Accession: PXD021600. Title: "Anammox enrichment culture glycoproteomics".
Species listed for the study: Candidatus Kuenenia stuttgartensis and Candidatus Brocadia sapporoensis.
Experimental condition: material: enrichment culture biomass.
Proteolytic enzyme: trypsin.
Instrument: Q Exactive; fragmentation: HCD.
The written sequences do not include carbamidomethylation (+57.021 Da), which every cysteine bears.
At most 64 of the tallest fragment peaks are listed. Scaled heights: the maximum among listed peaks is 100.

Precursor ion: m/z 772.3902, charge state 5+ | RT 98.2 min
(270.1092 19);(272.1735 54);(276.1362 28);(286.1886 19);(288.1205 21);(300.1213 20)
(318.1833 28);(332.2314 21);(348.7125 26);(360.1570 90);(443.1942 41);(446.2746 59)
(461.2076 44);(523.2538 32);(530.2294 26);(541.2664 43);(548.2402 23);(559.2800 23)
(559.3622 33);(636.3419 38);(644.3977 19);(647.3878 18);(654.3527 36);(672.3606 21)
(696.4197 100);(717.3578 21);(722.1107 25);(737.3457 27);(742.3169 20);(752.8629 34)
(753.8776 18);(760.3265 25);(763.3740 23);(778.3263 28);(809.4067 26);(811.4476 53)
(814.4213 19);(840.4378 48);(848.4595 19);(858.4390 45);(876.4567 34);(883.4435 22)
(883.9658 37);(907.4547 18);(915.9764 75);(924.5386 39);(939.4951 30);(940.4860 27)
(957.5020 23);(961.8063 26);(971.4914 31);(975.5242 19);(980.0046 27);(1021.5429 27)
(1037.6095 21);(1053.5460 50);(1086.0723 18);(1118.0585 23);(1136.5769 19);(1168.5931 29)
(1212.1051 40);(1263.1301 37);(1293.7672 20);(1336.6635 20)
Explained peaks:
int(TEG-H2O): 270.1092
int(FQ): 276.1362
int(TEG): 288.1205
int(IFG): 318.1833
y3: 332.2314
y6 2+: 348.7125
int(PDF): 360.1570
y4: 446.2746
int(PDFT): 461.2076
b6-H2O: 541.2664
int(PDFTS): 548.2402
b6: 559.2800
y5: 559.3622
y11 2+: 647.3878
b7-H2O: 654.3527
b7: 672.3606
y6: 696.4197
y7: 811.4476
a9: 848.4595
b9-H2O: 858.4390
b9: 876.4567
y16-NH3 2+: 907.4547
y16 2+: 915.9764
y8: 924.5386
b10-H2O: 957.5020
y25 3+: 961.8063
y17-NH3 2+: 971.4914
b10: 975.5242
y17 2+: 980.0046
y18-CH4SO 2+: 1021.5429
y9: 1037.6095
y18 2+: 1053.5460
y19-CH4SO 2+: 1086.0723
y19 2+: 1118.0585
y20 2+: 1168.5931
y21 2+: 1212.1051
y11: 1293.7672
What it could be:
1) GTTEGLIFGVPDFTSTEFQSSM[+15.9949]TDKQIIDHINKGK (prob. 99%)
PTMs: oxidation on M22; Monoisotopic mass: 3856.8829 Da; Error: +8.2 ppm; Share of listed intensity explained: 63%; From protein: Class I small soluble cyt c (naxS, Q1Q7P3); Order not shown by the fragments: G1-L6, F8-G9, P11-T14, S20-D24, K25-Q26, K33-K35